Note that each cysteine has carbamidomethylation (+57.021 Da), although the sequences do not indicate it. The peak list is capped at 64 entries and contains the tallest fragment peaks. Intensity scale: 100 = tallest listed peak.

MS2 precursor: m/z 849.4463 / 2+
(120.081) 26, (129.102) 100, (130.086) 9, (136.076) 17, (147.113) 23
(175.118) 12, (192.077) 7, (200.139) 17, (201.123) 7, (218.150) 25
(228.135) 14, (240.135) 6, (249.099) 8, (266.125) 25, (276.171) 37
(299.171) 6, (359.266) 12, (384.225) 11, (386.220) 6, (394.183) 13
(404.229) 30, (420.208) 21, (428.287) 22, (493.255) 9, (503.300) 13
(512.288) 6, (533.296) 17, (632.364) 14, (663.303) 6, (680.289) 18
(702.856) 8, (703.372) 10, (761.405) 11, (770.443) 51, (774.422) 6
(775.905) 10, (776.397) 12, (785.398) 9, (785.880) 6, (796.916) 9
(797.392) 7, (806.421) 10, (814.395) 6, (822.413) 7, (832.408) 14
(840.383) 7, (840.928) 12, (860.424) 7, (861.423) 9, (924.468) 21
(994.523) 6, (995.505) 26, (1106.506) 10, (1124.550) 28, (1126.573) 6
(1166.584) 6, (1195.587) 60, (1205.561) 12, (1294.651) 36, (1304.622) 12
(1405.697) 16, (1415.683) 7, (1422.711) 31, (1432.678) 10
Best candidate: FKQVAEAYEVLSDAK [almost certain, 99%]
Formula: C77H120N18O25
Calculated mass: 1696.8672 Da
Error: +6.4 ppm
Explained intensity: 65%
Neutral mass: 1696.878 Da
Fragment ions: y1 +K at 147.113; y2 +A at 218.150; y4 +SD at 420.208; y5 +L at 533.296; y6 +V at 632.364; y7 +E at 761.405; y8 +Y at 924.468; y9 +A at 995.505; y10 +E at 1124.550; y11 +A at 1195.587; y12 +V at 1294.651; y13 +Q at 1422.711; y14^2 +K at 775.905; b2 +FK at 276.171; b3 +Q at 404.229; b4 +V at 503.300; b6 +AE at 703.372; b7 +A at 774.422; b14^2 at 776.397; y1-H2O at 129.102; y1-NH3 at 130.086; y2-H2O at 200.139; y2-NH3 at 201.123; y13-NH3 at 1405.697; y13-H2O^2 at 702.856; b3-H2O at 386.220; p-NH3^2 at 840.928; internal QV at 228.135; internal QVA at 299.171; F immonium at 120.081; Y immonium at 136.076

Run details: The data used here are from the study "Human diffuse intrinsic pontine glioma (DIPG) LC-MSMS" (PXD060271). The origin of the sample is Homo sapiens. Enzyme: trypsin. MS instrument: Q Exactive HF | fragmentation: HCD.